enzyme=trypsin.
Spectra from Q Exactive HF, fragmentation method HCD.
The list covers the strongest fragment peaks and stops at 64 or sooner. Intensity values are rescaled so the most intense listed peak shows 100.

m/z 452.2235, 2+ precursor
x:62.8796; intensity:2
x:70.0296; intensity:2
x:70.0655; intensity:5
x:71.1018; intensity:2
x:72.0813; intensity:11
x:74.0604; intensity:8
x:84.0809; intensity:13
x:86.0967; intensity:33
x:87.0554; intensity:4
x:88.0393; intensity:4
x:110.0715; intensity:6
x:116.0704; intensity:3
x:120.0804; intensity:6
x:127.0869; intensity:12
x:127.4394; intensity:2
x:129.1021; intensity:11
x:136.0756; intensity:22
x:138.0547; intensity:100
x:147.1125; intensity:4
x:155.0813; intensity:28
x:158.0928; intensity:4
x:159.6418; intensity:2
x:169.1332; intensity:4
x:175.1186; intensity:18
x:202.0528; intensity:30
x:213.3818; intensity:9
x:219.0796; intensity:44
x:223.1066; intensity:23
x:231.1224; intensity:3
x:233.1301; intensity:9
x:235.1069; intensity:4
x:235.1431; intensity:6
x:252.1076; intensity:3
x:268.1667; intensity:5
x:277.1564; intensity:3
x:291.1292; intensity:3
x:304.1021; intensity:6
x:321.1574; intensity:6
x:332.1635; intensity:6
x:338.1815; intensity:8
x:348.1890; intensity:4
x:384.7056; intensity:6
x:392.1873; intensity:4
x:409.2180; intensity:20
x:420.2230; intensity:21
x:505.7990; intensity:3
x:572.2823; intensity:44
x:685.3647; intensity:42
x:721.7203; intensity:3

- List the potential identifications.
  AM(+15.99)LYAYR
Estimated probability: 99%

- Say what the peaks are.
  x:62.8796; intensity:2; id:?
x:70.0296; intensity:2; id:?
x:70.0655; intensity:5; id:?
x:71.1018; intensity:2; id:?
x:72.0813; intensity:11; id:?
x:74.0604; intensity:8; id:?
x:84.0809; intensity:13; id:?
x:86.0967; intensity:33; id:imm(L/I)
x:87.0554; intensity:4; id:?
x:88.0393; intensity:4; id:?
x:110.0715; intensity:6; id:?
x:116.0704; intensity:3; id:?
x:120.0804; intensity:6; id:?
x:127.0869; intensity:12; id:?
x:127.4394; intensity:2; id:?
x:129.1021; intensity:11; id:?
x:136.0756; intensity:22; id:imm(Y)
x:138.0547; intensity:100; id:?
x:147.1125; intensity:4; id:?
x:155.0813; intensity:28; id:b2-CH4SO
x:158.0928; intensity:4; id:y1-NH3
x:159.6418; intensity:2; id:?
x:169.1332; intensity:4; id:?
x:175.1186; intensity:18; id:y1
x:202.0528; intensity:30; id:?
x:213.3818; intensity:9; id:?
x:219.0796; intensity:44; id:b2
x:223.1066; intensity:23; id:?
x:231.1224; intensity:3; id:?
x:233.1301; intensity:9; id:?
x:235.1069; intensity:4; id:internal YA
x:235.1431; intensity:6; id:?
x:252.1076; intensity:3; id:?
x:268.1667; intensity:5; id:b3-CH4SO
x:277.1564; intensity:3; id:internal LY
x:291.1292; intensity:3; id:?
x:304.1021; intensity:6; id:?
x:321.1574; intensity:6; id:y2-NH3
x:332.1635; intensity:6; id:b3
x:338.1815; intensity:8; id:y2
x:348.1890; intensity:4; id:internal LYA
x:384.7056; intensity:6; id:?
x:392.1873; intensity:4; id:?
x:409.2180; intensity:20; id:y3
x:420.2230; intensity:21; id:precursor-CH4SO²⁺
x:505.7990; intensity:3; id:?
x:572.2823; intensity:44; id:y4
x:685.3647; intensity:42; id:y5
x:721.7203; intensity:3; id:?

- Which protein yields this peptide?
  Large ribosomal subunit protein bL20 (rplT, A0A1H4PXF9, Maribacter dokdonensis), residues 42 to 48 (not unique: other genes encoding it, 1).

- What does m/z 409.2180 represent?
  That's y3 at m/z 409.2180, in other words the last 3 residues (AYR), charge 1+.